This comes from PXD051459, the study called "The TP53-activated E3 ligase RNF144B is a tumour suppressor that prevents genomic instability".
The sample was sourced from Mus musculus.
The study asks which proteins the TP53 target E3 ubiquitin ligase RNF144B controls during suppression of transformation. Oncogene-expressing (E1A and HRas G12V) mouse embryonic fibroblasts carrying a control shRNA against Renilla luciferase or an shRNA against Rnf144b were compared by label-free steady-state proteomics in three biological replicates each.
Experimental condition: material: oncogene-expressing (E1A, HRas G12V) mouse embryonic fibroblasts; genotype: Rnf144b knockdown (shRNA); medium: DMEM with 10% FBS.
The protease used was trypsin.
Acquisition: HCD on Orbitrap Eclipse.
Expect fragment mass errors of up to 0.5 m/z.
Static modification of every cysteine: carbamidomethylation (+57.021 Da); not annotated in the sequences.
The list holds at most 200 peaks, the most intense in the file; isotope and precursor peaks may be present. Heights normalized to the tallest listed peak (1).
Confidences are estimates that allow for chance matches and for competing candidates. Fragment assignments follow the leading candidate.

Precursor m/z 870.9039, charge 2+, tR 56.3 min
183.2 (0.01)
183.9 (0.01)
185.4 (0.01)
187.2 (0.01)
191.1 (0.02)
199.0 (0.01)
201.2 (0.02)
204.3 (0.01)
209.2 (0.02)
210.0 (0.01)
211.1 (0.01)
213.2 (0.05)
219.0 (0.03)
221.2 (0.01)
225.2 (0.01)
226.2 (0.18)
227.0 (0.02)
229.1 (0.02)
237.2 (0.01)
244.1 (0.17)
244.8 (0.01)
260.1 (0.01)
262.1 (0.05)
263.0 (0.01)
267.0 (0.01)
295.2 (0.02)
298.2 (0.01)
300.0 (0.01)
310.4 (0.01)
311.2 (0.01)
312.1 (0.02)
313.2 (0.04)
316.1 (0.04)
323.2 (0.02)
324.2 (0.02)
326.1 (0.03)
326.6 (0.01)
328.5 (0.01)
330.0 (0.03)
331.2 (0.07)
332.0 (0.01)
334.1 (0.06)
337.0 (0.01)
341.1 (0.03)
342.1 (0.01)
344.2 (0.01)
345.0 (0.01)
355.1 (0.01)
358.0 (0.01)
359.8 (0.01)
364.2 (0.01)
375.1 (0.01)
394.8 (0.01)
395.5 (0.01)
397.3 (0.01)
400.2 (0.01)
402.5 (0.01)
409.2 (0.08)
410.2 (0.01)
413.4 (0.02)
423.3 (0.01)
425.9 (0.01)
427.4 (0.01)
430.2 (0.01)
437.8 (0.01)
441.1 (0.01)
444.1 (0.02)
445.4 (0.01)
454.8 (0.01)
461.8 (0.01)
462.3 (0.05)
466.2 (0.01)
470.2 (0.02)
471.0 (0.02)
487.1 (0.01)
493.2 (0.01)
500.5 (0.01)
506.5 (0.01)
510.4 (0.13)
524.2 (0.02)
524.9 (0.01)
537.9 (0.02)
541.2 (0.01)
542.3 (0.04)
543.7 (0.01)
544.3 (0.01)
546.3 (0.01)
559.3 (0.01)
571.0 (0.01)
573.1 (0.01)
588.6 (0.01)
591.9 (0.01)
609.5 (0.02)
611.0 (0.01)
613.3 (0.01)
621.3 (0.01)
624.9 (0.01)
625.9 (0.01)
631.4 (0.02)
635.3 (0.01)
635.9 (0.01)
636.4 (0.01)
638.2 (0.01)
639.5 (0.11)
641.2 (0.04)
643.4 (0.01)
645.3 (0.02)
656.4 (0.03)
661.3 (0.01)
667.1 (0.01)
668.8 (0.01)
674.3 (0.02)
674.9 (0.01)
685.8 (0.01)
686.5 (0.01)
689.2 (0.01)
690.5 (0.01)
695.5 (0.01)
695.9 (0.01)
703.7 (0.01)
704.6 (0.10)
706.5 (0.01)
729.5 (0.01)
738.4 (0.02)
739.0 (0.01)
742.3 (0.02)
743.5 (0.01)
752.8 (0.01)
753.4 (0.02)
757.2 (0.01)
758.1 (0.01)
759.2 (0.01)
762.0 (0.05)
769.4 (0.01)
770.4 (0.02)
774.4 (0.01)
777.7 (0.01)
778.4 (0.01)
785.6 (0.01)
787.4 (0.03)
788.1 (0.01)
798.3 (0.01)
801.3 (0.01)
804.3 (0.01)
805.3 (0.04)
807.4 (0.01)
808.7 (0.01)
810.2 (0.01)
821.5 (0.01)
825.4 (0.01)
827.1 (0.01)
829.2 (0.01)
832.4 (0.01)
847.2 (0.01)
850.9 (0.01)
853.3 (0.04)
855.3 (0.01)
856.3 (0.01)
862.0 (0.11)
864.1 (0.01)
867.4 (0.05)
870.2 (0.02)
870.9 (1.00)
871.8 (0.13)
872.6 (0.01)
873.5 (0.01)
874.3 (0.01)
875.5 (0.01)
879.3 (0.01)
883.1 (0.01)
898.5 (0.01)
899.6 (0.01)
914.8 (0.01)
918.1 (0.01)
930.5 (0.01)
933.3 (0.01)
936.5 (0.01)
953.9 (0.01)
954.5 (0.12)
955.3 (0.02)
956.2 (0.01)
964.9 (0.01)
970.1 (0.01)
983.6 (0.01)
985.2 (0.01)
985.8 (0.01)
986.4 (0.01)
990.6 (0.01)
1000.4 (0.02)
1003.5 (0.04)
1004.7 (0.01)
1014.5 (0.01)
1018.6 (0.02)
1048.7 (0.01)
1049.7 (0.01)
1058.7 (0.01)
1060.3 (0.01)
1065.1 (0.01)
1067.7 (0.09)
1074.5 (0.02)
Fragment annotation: 262.1: y2 +DK | 409.2: y3 +F | 510.4: y4 +T | 639.5: y5 +E | 738.4: y6 +V | 867.4: y7 +E | 954.5: y8 +S | 1067.7: y9 +L | 704.6: y12 2+ +KPD | 762.0: y13 2+ +D | 334.1: b3 +MSD | 462.3: b4 +K | 559.3: b5 +P | 674.3: b6 +D | 787.4: b7 +L | 1003.5: b9 +SE | 936.5: y8-H2O | 201.2: b2-H2O | 316.1: b3-H2O | 444.1: b4-H2O | 541.2: b5-H2O | 542.3: b5-NH3 | 656.4: b6-H2O | 769.4: b7-H2O | 770.4: b7-NH3 | 191.1: a2 | 1074.5: a10 | 862.0: p-H2O 2+ | 410.2: y3 M+1 | 955.3: y8 M+1
Likeliest peptide: MSDKPDLSEVETFDK
Match confidence: confident, 99%
Mods: none
Molecular formula: C74H117N17O29S
Calculated monoisotopic mass: 1739.7924 Da
Explained intensity: 29%
Bond coverage: 12 of 14
Neutral mass: 1739.793 Da
Order taken from the database: M1-S2, D14-K15